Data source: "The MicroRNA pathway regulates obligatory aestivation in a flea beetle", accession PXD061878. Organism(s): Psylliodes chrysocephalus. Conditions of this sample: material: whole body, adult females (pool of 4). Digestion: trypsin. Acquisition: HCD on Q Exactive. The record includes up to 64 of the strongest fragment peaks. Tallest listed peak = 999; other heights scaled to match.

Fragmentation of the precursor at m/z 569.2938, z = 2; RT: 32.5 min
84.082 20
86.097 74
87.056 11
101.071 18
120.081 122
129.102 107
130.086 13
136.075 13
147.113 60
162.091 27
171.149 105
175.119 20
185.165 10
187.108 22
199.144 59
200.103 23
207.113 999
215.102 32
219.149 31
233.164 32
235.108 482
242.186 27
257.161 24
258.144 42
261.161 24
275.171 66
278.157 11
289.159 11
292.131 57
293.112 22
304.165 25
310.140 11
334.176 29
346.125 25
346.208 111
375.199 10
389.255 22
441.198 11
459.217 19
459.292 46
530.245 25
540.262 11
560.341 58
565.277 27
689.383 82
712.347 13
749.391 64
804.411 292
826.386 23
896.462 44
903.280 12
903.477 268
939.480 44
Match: SFVDETLAQK (very high, 99%)
Monoisotopic mass: 1136.5714 Da; Precursor error: +1.5 ppm; Intensity explained: 79%; Cleavages seen: 8 of 9; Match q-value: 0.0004; From protein: C2H2-type domain-containing protein (PSYICH_LOCUS9423, A0A9P0CY45); Position in protein: 409-418; Stretches of unproven order: S1-F2
Fragment ions:
147.113  y1+
275.171  y2+
346.208  y3+
459.292  y4+
560.341  y5+
689.383  y6+
804.411  y7+
903.477  y8+
235.108  b2+
334.176  b3+
129.102  y1-H2O+
130.086  y1-NH3+
257.161  y2-H2O+
258.144  y2-NH3+
207.113  a2+
187.108  VD-CO internal
200.103  AQ internal
215.102  VD internal
346.125  DET internal
84.082  imm. K-NH3
86.097  imm. L/I
101.071  imm. Q
120.081  imm. F